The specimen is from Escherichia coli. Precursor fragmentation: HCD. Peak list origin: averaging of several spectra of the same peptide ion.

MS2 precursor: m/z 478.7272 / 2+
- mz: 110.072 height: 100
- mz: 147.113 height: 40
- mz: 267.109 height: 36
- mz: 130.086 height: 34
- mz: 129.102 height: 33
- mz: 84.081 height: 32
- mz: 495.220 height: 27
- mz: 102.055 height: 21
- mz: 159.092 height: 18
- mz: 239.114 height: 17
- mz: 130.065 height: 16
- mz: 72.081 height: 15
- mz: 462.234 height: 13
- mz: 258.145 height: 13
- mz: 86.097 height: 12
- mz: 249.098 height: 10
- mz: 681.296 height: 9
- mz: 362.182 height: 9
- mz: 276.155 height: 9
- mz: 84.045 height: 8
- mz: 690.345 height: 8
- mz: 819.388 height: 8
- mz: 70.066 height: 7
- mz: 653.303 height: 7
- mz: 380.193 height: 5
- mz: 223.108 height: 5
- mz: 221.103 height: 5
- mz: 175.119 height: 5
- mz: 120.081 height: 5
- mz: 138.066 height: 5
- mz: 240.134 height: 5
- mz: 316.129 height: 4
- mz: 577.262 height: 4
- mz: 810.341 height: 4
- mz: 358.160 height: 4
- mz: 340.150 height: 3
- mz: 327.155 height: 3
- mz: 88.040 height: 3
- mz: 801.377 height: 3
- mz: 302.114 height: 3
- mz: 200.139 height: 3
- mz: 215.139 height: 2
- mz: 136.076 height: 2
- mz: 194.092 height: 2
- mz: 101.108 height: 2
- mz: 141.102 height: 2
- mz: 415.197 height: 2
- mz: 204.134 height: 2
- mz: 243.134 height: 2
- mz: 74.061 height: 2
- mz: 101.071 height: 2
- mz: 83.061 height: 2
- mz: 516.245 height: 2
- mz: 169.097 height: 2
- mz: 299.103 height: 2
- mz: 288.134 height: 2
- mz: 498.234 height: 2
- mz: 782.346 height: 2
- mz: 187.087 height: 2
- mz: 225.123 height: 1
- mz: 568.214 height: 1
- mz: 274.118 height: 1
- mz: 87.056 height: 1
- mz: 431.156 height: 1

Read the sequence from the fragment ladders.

The precursor has m/z 478.7272 and charge 2+, which gives a neutral mass of 955.440 Da.

We read the y series from the C-terminus, starting from water plus a proton (19.018):
y1 147.113: +128.095 = K
y2 276.155: +129.042 = E
y3 462.234: +186.079 = W
y4 577.262: +115.028 = D
y5 690.345: +113.083 = L/I
y6 819.388: +129.043 = E
Remaining mass between the last y ion and MH+: 137.06 = H

b series, read from the N-terminus, beginning at a proton (1.007):
b2 267.109: +266.102 = a gap that could be E + H
b3 380.193: +113.084 = L/I
b4 495.220: +115.027 = D
b5 681.296: +186.076 = W
b6 810.341: +129.045 = E
Whole peptide (MH+, less water) minus the last b ion: 128.10 = K

The peptide in the match is HELDWEK, at 955.440 Da by calculation. The mass differences alone cannot distinguish L from I.

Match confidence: very strong, 99%
Fragment ions: immonium E-18 84.045; immonium K-17 84.081; immonium L/I 86.097; immonium D 88.040; immonium K 101.108; immonium E 102.055; immonium H 110.072; y1-18 129.102; y1-17 130.086; y1 147.113; immonium W 159.092; int. EL-28 215.139; int. EL-18 225.123; a2 239.114; int. EL 243.134; b2-18 249.098; y2-18 258.145; b2 267.109; int. DW-28 274.118; y2 276.155; int. WE-28 288.134; int. DW 302.114; int. WE 316.129; int. ELD-18 340.150; int. ELD 358.160; b3-18 362.182; b3 380.193; int. LDW 415.197; int. DWE 431.156; y3 462.234; b4 495.220; y4 577.262; a5 653.303; b5 681.296; y5 690.345; a6 782.346; y6-18 801.377; b6 810.341; y6 819.388